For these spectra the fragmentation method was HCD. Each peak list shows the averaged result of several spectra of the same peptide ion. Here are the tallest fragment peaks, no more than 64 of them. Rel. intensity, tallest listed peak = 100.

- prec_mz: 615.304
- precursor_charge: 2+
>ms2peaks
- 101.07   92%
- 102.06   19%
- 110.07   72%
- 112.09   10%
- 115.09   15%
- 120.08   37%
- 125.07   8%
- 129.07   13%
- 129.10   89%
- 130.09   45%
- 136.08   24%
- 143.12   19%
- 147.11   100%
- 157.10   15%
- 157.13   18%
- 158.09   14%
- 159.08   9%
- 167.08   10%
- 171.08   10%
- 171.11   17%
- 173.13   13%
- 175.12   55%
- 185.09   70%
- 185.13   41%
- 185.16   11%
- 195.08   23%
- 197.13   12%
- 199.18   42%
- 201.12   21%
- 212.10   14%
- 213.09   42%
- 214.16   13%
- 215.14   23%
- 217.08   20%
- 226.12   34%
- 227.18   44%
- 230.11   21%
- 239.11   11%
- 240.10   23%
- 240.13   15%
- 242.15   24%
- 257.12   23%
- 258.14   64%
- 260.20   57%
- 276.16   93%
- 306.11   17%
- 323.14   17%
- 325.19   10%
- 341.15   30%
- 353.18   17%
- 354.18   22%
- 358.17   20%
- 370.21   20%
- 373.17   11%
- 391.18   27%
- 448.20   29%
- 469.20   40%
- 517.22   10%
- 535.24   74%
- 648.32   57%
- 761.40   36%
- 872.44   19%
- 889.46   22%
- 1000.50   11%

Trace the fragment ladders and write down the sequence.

The neutral mass of the precursor (m/z 615.304, 2+) is 1228.593 Da.

The y series goes from the C-terminus, and its starting value is water plus a proton (19.018):
y1 147.11: +128.09 = K
y2 276.16: +129.05 = E
y3 391.18: +115.02 = maybe D
y4 448.20: +57.02 = G
y5 535.24: +87.04 = S
y6 648.32: +113.08 = L/I
y7 761.40: +113.08 = L/I
y8 889.46: +128.06 = Q
MH+ minus the last y ion: 340.14 = a gap, not read here

Take a proton (1.007) as the start and read the b series from the N-terminus:
b2 213.09: +212.08 = tentatively D + P, order unknown
b3 341.15: +128.06 = Q
b4 469.20: +128.05 = Q

What the steps support is <212.08>QQLLSG<115.02>EK; they leave the rest open. Read L as L or I.

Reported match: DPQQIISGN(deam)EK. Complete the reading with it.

DP accounts for the 212.08 gap (calc. 212.080).
N(deam) accounts for the 115.02 gap (calc. 115.027).
Peptide mass: 1228.594 Da (calculated).

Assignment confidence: very strong, 99%
Annotation: 101.07 -> imm. Q, 102.06 -> imm. E, 129.10 -> y1-18, 130.09 -> y1-17, 147.11 -> y1, 173.13 -> int(IS-28), 185.09 -> a2, 195.08 -> b2-18, 199.18 -> int(II-28), 201.12 -> int(IS), 213.09 -> b2, 214.16 -> int(QI-28), 226.12 -> int(PQ), 227.18 -> int(II), 242.15 -> int(QI), 257.12 -> int(QQ), 258.14 -> y2-18, 276.16 -> y2, 323.14 -> b3-18, 341.15 -> b3, 354.18 -> int(PQQ), 370.21 -> int(QQI), 373.17 -> y3-18, 391.18 -> y3, 448.20 -> y4, 469.20 -> b4, 517.22 -> y5-18, 535.24 -> y5, 648.32 -> y6, 761.40 -> y7, 872.44 -> y8-17, 889.46 -> y8, 1000.50 -> y9-17